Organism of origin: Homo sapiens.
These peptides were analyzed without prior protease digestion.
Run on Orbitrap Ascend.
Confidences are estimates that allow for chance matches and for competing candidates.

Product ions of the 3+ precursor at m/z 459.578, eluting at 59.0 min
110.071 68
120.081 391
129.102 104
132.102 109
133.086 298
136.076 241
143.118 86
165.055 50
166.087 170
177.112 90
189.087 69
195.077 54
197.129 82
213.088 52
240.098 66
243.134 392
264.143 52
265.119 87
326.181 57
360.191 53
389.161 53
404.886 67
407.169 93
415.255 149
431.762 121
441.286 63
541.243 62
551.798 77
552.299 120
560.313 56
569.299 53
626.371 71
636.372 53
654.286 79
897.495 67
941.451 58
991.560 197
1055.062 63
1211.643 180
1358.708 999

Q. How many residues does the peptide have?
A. 11 amino acid residues.

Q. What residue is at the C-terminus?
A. F (phenylalanine).

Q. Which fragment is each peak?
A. 166.087 is y1 +F | 431.762 is y7^2+ | 991.560 is y8 +E | 560.313 is y9^2+ +Q | 1211.643 is b10 | 551.798 is y9-NH3^2+ | 240.098 is b2-H2O | 654.286 is b5-NH3 | 569.299 is b9-NH3^2+ | 120.081 is immonium F

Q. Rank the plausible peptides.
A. QEQERLLKEGF
Certainty: confident

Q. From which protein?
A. Guanylate-binding protein 2 (GBP2, P32456), residues 553 to 563.